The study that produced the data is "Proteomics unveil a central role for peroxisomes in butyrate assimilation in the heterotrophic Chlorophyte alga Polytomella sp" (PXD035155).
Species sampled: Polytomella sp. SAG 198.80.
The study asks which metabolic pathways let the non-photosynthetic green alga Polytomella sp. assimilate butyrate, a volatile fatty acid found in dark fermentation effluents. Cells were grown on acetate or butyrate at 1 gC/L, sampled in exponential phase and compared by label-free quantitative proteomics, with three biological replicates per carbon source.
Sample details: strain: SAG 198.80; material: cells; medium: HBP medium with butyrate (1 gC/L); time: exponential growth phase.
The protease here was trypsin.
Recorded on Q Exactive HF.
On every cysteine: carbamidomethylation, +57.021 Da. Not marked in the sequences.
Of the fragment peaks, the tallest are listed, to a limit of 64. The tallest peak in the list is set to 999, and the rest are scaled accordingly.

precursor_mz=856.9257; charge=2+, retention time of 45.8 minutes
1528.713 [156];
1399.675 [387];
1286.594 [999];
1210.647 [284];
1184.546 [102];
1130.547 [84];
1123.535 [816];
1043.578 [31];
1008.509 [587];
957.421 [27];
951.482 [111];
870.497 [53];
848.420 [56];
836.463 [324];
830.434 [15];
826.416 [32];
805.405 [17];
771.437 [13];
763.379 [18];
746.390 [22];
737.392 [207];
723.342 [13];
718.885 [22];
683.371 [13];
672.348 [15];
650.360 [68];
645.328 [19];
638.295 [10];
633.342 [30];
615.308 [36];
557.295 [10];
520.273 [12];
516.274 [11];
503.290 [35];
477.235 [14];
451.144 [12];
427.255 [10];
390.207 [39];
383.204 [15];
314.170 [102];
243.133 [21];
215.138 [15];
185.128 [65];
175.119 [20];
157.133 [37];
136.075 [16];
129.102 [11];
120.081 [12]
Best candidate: ALELYDGDVSFLTNR - 0.99
PTMs: none
Molecular formula: C76H117N19O26
Calculated monoisotopic mass: 1711.8417 Da
Error: -2.8 ppm
Cleavages seen: 12 of 14
From protein: STI1 domain-containing protein (PPAR00522_LOCUS22116, A0A7S0VN33)
Position in protein: 293-307
Residues the ladder does not order: A1-L2, T13-N14
Fragment ions: 120.081: imm(F), 136.075: imm(Y), 157.133: a2, 175.119: y1, 185.128: b2, 215.138: internal LT, 243.133: internal LE, 314.170: b3, 390.207: y3, 427.255: b4, 451.144: internal YDGD, 503.290: y4, 633.342: y5-NH3, 650.360: y5, 737.392: y6, 836.463: y7, 848.420: prec-NH3(2+), 951.482: y8, 1008.509: y9, 1123.535: y10, 1286.594: y11, 1399.675: y12, 1528.713: y13